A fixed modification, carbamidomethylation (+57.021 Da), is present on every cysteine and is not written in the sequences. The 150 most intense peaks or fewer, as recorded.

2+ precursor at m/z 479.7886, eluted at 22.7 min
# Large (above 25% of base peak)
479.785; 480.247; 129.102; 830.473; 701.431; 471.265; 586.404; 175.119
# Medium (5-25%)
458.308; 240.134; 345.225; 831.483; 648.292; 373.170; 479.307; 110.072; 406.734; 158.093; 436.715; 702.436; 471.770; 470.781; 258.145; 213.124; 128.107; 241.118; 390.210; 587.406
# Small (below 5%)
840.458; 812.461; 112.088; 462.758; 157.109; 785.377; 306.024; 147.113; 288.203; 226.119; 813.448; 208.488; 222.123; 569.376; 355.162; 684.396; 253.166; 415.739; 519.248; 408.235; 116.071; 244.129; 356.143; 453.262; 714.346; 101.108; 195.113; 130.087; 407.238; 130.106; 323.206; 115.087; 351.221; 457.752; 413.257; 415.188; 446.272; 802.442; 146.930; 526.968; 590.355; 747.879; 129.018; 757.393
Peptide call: KEDKLGIR (99%)
Modified residues: none; Chemical formula: C41H75N13O13; Calculated mass: 957.5607 Da; From protein: Short-chain specific acyl-CoA dehydrogenase, mitochondrial (ACADS, P16219); Location: 227-234; Species: Homo sapiens; Neutral mass: 957.563 Da; Residues whose order the peaks leave open: none
What each peak is: 175.119 (y1+), 288.203 (y2+), 345.225 (y3+), 458.308 (y4+), 586.404 (y5+), 701.431 (y6+), 351.221 (y6++), 830.473 (y7+), 415.739 (y7++), 258.145 (b2+), 373.170 (b3+), 157.109 (y1-H2O+), 158.093 (y1-NH3+), 569.376 (y5-NH3+), 812.461 (y7-H2O+), 813.448 (y7-NH3+), 406.734 (y7-H2O++), 240.134 (b2-H2O+), 241.118 (b2-NH3+), 355.162 (b3-H2O+), 356.143 (b3-NH3+), 101.108 (a1+), 470.781 (parent-H2O++), 479.785 (parent++), 244.129 (internal DK), 112.088 (immonium R-NH3), 407.238 (y7-H2O++ iso1), 587.406 (y5+ iso1), 702.436 (y6+ iso1), 831.483 (y7+ iso1)

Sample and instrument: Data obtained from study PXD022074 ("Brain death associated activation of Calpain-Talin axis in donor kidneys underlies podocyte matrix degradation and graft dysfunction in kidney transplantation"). Sample source (organism): Homo sapiens. The sample: run type: fraction series; material: kidney cortex biopsy, pooled; fraction: gel slice 15. Digest: trypsin. Spectra were acquired on Q Exactive HF.